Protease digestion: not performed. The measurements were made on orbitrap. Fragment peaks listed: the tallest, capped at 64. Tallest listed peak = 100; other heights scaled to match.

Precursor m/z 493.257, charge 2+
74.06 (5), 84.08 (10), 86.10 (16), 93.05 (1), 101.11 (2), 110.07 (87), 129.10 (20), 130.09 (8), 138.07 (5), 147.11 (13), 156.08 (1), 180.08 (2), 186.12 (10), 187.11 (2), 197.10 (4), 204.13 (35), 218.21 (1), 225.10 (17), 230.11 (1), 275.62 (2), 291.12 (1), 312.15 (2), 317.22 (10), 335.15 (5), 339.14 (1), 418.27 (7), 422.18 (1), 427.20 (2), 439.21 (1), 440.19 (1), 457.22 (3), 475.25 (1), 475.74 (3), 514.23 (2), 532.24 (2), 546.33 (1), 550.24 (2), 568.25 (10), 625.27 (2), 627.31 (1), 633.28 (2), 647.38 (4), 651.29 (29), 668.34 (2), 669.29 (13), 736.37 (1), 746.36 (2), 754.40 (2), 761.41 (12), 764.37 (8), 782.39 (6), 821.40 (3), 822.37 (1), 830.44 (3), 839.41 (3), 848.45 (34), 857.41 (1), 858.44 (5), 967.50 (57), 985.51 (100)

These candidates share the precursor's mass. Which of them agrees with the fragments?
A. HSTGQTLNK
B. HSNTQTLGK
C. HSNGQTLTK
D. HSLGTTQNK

The answer is B.

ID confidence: high
Assigned peaks:
147.11  y1
204.13  y2
317.22  y3
418.27  y4
546.33  y5
647.38  y6
761.41  y7
848.45  y8
225.10  b2
339.14  b3
440.19  b4
568.25  b5
669.29  b6
335.15  b6^2+
782.39  b7
839.41  b8
129.10  y1-H2O
130.09  y1-NH3
186.12  y2-H2O
187.11  y2-NH3
830.44  y8-H2O
422.18  b4-H2O
550.24  b5-H2O
275.62  b5-H2O^2+
651.29  b6-H2O
764.37  b7-H2O
821.40  b8-H2O
822.37  b8-NH3
197.10  a2
985.51  p
230.11  internal-TQ
74.06  immonium T
84.08  immonium K-NH3
86.10  immonium L/I
101.11  immonium K
110.07  immonium H